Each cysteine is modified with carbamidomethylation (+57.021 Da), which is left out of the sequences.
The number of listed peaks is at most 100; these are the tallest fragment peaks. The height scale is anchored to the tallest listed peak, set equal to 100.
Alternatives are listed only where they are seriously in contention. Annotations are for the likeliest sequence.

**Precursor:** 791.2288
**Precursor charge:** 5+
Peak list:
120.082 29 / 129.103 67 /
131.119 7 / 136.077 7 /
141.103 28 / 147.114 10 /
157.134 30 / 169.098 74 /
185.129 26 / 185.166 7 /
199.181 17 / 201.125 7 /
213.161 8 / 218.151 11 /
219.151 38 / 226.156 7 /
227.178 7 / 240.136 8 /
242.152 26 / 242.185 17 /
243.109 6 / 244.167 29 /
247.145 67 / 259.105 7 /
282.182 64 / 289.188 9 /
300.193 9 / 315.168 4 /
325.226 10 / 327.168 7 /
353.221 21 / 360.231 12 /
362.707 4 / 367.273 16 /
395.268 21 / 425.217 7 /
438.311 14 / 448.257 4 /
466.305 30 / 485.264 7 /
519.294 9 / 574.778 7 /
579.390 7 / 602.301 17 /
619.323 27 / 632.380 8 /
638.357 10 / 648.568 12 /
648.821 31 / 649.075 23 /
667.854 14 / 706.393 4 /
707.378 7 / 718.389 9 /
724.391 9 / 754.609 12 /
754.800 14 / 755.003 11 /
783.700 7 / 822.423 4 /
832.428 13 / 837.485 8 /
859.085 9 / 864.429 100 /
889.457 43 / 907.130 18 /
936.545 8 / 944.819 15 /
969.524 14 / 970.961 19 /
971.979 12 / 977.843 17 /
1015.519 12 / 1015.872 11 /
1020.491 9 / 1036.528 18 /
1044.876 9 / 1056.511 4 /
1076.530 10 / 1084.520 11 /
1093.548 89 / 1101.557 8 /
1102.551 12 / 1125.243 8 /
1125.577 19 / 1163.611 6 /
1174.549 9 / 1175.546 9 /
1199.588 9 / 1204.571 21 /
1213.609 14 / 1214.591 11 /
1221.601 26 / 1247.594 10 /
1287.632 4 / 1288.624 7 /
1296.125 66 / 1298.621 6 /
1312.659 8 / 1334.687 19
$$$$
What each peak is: 147.114 y1 +K, 244.167 y2 +P, 448.257 y4 +GF, 519.294 y5 +A, 632.380 y6 +L, 1076.530 y9 +CFH, 1213.609 y10 +H, 1312.659 y11 +V, 970.961 y16^2, 1020.491 y17^2 +V, 1084.520 y19^2 +GA, 1247.594 y22^2 +PTQ, 1296.125 y23^2 +P, 864.429 y23^3, 907.130 y24^3 +K, 944.819 y25^3 +L, 977.843 y26^3 +V, 1015.519 y27^3 +L, 1101.557 y30^3 +GNS, 1125.243 y31^3 +A, 185.129 b2 +IA, 282.182 b3 +P, 353.221 b4 +A, 466.305 b5 +L, 579.390 b6 +I, 129.103 y1-H2O, 226.156 y2-H2O, 1287.632 y23-NH3^2, 157.134 a2, 325.226 a4, 438.311 a5, 240.136 int(APA), 242.152 int(IAG), 243.109 int(AGN), 259.105 int(GNS), 300.193 int(SLV), 315.168 int(NSL), 327.168 int(PTQ), 395.268 int(PALI), 120.082 imm F, 1125.577 y31^3 isotope
Proposed peptide: IAPALIAGNSLVLKPPTQGAVSCLHMVHCFHLAGFPK
Reliability: almost certain, 99%
Modifications: only the fixed ones
Formula: C180H287N49O45S3
Mass error: +6.0 ppm
Matched intensity: 46%
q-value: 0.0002
Observed mass: 3951.108 Da

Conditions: This sample is of Arabidopsis thaliana origin. Recorded for this sample: strain: Col-0; genotype: wild type; material: seedlings (cotyledons); treatment: none (no lincomycin); time: 6 days after sowing; extract: soluble protein fraction. Digested with trypsin. Run on Q Exactive.